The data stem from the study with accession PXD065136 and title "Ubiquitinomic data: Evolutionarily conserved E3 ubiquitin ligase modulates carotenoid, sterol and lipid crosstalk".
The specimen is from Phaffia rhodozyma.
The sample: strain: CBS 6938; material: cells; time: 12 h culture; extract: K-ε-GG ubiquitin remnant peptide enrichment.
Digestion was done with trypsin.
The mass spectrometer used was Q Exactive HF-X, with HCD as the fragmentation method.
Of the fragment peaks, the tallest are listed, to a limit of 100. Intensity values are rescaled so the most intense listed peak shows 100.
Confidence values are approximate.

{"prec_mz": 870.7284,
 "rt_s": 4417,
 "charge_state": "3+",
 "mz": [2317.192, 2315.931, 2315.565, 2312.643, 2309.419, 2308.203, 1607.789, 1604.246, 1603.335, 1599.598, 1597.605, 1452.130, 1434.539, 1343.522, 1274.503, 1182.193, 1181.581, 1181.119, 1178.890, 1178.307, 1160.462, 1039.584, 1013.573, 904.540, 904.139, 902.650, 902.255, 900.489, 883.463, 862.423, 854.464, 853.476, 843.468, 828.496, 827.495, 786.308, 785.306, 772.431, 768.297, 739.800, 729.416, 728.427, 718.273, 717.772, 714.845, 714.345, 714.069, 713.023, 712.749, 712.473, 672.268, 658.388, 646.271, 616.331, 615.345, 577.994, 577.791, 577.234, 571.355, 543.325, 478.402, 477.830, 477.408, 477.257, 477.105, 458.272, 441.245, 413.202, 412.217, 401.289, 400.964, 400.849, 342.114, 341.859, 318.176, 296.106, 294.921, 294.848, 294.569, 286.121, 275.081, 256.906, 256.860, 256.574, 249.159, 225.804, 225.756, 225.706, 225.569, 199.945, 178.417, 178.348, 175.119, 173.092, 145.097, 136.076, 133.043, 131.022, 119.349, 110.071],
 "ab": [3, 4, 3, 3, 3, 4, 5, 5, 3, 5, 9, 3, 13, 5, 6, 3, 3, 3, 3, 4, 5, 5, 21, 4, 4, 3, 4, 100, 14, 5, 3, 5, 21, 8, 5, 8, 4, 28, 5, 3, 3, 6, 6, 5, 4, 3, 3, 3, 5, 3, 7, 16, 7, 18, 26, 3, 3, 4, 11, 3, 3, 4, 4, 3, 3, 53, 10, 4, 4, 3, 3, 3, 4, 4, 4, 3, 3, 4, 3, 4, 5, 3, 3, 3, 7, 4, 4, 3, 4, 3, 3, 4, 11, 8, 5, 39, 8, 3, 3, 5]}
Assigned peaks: [(175.119, "y1 +R"), (458.272, "y4 +PSV"), (571.355, "y5 +L"), (658.388, "y6 +S"), (772.431, "y7 +N"), (843.468, "y8 +A"), (900.489, "y9 +G"), (1013.573, "y10 +I"), (173.092, "b2 +AT"), (786.308, "b7"), (1160.462, "b10 +PNY"), (1274.503, "b12 +GG"), (1434.539, "b13 +C(cam)"), (717.772, "b13²⁺"), (1597.605, "b14 +Y"), (441.245, "y4-NH3"), (883.463, "y9-NH3"), (286.121, "b3-H2O"), (768.297, "b7-H2O"), (145.097, "a2"), (275.081, "int. GGC(cam)"), (412.217, "int. NSLP"), (110.071, "imm(H)"), (133.043, "imm(C(cam))"), (136.076, "imm(Y)"), (718.273, "b13²⁺ isotope")]
Leading candidate: ATMDETHPNYGGC(cam)YIGANSLPSVR
Certainty: very high, 99%
Modifications: carbamidomethylation on C13
Elemental formula: C110H168N32O38S2
Monoisotopic mass: 2609.1639 Da
Mass error: -0.2 ppm
Intensity explained: 57%
Bond coverage: 13 of 23
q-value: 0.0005
Precursor neutral mass: 2609.163 Da
Residues whose order the peaks leave open: A1-T2, M3-H7, P8-Y10, P21-V23